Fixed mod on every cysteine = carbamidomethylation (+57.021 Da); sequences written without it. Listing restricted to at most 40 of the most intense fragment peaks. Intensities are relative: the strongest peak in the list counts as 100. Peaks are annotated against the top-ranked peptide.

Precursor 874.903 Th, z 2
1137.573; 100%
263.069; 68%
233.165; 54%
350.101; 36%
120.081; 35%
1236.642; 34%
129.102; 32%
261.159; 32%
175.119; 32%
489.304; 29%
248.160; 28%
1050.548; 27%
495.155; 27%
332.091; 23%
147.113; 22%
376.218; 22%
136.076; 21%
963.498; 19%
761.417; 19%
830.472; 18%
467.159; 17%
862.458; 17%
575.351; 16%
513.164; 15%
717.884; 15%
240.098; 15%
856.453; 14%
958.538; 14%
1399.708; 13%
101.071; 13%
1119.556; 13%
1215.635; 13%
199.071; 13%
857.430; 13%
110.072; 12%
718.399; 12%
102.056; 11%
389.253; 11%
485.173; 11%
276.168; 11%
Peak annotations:
175.12 y1 +R
276.17 y2 +T
389.25 y3 +I
575.35 y5 +SV
761.42 y7 +GE
862.46 y8 +T
963.50 y9 +T
1050.55 y10 +S
1137.57 y11 +S
1236.64 y12 +V
1399.71 y13 +Y
263.07 b2 +M[Oxidation]D
350.10 b3 +S
513.16 b4 +Y
1119.56 y11-H2O
199.07 b2-CH4SO
332.09 b3-H2O
495.16 b4-H2O
485.17 a4
102.06 E immonium
136.08 Y immonium
Ranked matches:
#1 M[Oxidation]DSYVSSTTGESVITR [near certain]
Modified residues: oxidation on M1 | Backbone bonds with an ion: 12 of 15 | Protein match: Importin subunit alpha-7 (KPNA6, O60684) | Position in protein: 68-83 | Protein's organism: Homo sapiens | Observed mass: 1747.791 Da | Order not fixed by the main ion series: M1-D2, G10-E11, S12-V13

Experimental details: The origin of the sample is Homo sapiens. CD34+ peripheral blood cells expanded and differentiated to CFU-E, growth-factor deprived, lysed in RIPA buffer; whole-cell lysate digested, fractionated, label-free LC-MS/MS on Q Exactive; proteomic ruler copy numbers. Experimental condition: strain: primary erythroid progenitor (CFU-E) cells; material: whole cell lysate; clinical group: healthy donor; treatment: unstimulated, growth factor deprived; method: label-free LC-MS/MS, Q Exactive. Fragmented using HCD.